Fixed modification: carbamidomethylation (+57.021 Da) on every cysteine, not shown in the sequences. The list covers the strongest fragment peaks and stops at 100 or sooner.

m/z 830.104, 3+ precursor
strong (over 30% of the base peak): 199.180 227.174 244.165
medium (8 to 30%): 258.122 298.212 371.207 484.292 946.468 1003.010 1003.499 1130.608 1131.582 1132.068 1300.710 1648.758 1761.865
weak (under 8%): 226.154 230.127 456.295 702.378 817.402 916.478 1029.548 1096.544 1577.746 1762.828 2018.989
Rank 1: ILAWLADEFEGLTLVDTNKDPK - very strong
Chemical formula: C114H178N26O36
Monoisotopic mass: 2487.2897 Da
Matched intensity: 86%
Bond coverage: 11 of 21
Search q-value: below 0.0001
Protein: Ribonuclease 3 (rnc, Q88MY5)
Precursor neutral mass: 2487.290 Da
Stretches of unproven order: A6-E10, G11-L12, T17-D20, P21-K22
Annotated peaks:
ion	m/z
a2+	199.180
y2-H2O+	226.154
b2+	227.174
AW-CO internal	230.127
y2+	244.165
AW internal	258.122
b3+	298.212
LAW internal	371.207
a4+	456.295
b4+	484.292
y6+	702.378
y7+	817.402
y8+	916.478
y17++	946.468
y18++	1003.010
y9+	1029.548
y10+	1130.608
y20++	1131.582
y12+	1300.710

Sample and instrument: The sample was obtained from Pseudomonas putida KT2440. Experimental condition: strain: PaW85 (KT2440 isogenic); material: whole cells; genotype: wild type; medium: M9 glucose + casamino acids; time: mid-log phase. The protease used was trypsin. Run on LTQ Orbitrap XL.